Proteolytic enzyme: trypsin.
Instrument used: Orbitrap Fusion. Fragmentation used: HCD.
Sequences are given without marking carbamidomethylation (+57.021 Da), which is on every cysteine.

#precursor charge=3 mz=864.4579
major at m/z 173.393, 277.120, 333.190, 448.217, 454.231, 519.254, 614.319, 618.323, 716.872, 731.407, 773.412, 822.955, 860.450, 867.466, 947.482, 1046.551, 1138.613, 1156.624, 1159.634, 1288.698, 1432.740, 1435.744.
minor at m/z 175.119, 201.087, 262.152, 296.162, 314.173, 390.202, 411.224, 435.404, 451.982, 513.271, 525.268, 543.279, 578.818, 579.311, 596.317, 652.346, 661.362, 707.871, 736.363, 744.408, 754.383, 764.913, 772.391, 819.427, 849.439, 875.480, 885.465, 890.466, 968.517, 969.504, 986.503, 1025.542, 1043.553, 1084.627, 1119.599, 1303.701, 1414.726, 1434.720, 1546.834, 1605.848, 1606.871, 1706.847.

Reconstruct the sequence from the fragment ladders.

Precursor m/z = 864.4579, charge = 3+, neutral mass = 2590.352 Da.

y series | from C-terminus | start H2O + H+ (19.018):
y1 175.119: +156.101 = R
y2 262.152: +87.033 = S
y3 333.190: +71.038 = A
y4 448.217: +115.027 = D
y5 519.254: +71.037 = A
y6 618.323: +99.069 = V
y7 731.407: +113.084 = L/I
y8 860.450: +129.043 = E
y9 947.482: +87.032 = S
y10 1046.551: +99.069 = V
y11 1159.634: +113.083 = L/I
y13 1435.744: +276.110 = a gap that fits E + F (order open)
y15 1605.848: +170.104 = a gap that fits A + V, or G + L/I (order open)
From: last y ion; to: whole peptide (MH+); difference: 985.51 = a gap (residues unknown)

b series, read from the N-terminus, starting from a proton (1.007):
b2 201.087: +200.080 = a gap that fits A + E (order open)
b3 314.173: +113.086 = L/I
b 543.279: +229.106 = a gap that fits Q + T (order open)
b 614.319: +71.040 = A
b 772.391: +158.072 = a gap that fits A + S, or G + T (order open)
b 885.465: +113.074 = L/I
b 1156.624: +271.159 = a gap (residues unknown)
b 1303.701: +147.077 = F
b 1432.740: +129.039 = E

From b 885.465, y 1605.848 and the neutral mass: 101.05 = T

From these steps alone: <gap 200.080>L<gap 229.106>A<gap 158.072>LT<gap 170.104>FELVSELVADASR. L is written for L/I.

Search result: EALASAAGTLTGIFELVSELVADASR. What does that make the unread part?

200.080 Da is EA, whose residues add up to 200.080.
229.106 Da is ASA, whose residues add up to 229.106.
158.072 Da is GT, whose residues add up to 158.069.
170.104 Da is GI, whose residues add up to 170.106.
The peptide's calculated mass is 2590.349 Da.

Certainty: near certain
Matched peaks: 175.119 (y1 +R) | 262.152 (y2 +S) | 333.190 (y3 +A) | 448.217 (y4 +D) | 519.254 (y5 +A) | 618.323 (y6 +V) | 731.407 (y7 +L) | 860.450 (y8 +E) | 947.482 (y9 +S) | 1046.551 (y10 +V) | 1159.634 (y11 +L) | 1435.744 (y13 +FE) | 1605.848 (y15 +GI) | 201.087 (b2 +EA) | 314.173 (b3 +L) | 543.279 (b6 +ASA) | 614.319 (b7 +A) | 772.391 (b9 +GT) | 885.465 (b10 +L) | 1156.624 (b13 +TGI) | 1303.701 (b14 +F) | 1432.740 (b15 +E) | 296.162 (b3-18) | 454.231 (b5-18) | 525.268 (b6-18) | 754.383 (b9-18) | 867.466 (b10-18) | 968.517 (b11-18) | 1138.613 (b13-18) | 1414.726 (b15-18) | 277.120 (internal FE) | 390.202 (internal IFE)